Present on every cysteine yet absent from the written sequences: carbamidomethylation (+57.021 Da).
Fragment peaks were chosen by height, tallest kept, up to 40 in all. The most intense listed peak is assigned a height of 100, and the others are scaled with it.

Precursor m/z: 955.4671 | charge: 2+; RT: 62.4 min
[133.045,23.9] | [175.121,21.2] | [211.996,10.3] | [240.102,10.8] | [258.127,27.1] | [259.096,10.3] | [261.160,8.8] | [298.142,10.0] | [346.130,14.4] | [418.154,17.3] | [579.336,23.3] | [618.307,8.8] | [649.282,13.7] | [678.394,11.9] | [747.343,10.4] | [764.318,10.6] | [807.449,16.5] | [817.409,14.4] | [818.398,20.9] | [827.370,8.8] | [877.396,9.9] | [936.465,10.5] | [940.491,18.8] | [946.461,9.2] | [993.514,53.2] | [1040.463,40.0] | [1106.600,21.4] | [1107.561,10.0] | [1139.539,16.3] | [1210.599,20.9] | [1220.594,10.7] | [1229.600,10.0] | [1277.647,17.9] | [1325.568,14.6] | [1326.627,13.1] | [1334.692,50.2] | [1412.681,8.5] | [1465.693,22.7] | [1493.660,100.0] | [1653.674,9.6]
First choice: VSEEMGGNLGEEVGYAIR, probability 0.99
PTMs: none
Formula: C80H128N22O30S
Mass error: +16.2 ppm
Share of listed intensity explained: 37%
Cleavages seen: 10 of 17
Species: Homo sapiens
Precursor neutral mass: 1908.920 Da
Stretches of unproven order: V1-E4, G7-N8, G14-I17
Peak identities:
y(1) 175.12
b(3)-H2O 298.14
SEE internal 346.13
y(5) 579.34
y(6) 678.39
y(7) 807.45
y(8) 936.47
precursor-H2O²⁺ 946.46
y(9) 993.51
y(10) 1106.60
y(12) 1277.65
y(13) 1334.69
y(14) 1465.69

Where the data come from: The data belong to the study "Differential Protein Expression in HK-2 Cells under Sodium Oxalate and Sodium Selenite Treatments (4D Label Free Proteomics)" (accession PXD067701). Taxonomy: Homo sapiens. The sample: strain: HK-2; material: cells; treatment: sodium oxalate. Enzyme used for proteolysis: trypsin. Setup: Q Exactive, HCD.